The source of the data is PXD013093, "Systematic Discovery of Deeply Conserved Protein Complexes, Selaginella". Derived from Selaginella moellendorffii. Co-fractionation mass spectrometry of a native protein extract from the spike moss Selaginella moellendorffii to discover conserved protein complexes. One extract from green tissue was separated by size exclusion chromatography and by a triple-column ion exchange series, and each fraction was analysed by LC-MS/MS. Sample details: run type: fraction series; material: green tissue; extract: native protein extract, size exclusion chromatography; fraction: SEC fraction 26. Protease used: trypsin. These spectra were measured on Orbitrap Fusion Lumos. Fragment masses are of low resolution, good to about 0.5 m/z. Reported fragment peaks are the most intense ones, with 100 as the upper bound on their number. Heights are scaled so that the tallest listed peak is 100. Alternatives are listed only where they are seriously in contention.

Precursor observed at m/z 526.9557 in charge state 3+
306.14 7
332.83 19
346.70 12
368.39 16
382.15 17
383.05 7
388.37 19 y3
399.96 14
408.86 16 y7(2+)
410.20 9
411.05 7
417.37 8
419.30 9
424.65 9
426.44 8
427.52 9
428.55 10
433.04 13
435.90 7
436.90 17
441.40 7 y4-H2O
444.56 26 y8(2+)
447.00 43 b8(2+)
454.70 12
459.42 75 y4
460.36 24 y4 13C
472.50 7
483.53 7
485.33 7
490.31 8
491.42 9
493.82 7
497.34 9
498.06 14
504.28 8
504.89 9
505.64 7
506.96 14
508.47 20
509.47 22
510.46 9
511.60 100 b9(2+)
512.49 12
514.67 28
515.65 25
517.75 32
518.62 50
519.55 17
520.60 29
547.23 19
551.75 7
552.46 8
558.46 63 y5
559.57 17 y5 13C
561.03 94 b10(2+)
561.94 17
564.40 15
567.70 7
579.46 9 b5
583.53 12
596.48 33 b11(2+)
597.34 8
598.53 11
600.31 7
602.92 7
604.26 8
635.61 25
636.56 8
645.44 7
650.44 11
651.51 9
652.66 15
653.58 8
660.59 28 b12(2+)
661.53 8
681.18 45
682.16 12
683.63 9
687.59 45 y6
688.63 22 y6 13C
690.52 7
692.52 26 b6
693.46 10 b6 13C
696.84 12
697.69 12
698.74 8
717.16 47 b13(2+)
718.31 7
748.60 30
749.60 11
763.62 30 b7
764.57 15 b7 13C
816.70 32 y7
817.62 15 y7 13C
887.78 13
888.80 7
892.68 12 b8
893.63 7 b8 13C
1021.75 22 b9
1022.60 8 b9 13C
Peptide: AIHQEIAEEVAQLK (confidence 99%)
Mods: none
Chemical formula: C69H115N19O23
Precursor mass error: +2.5 ppm
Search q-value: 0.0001
Observed mass: 1577.845 Da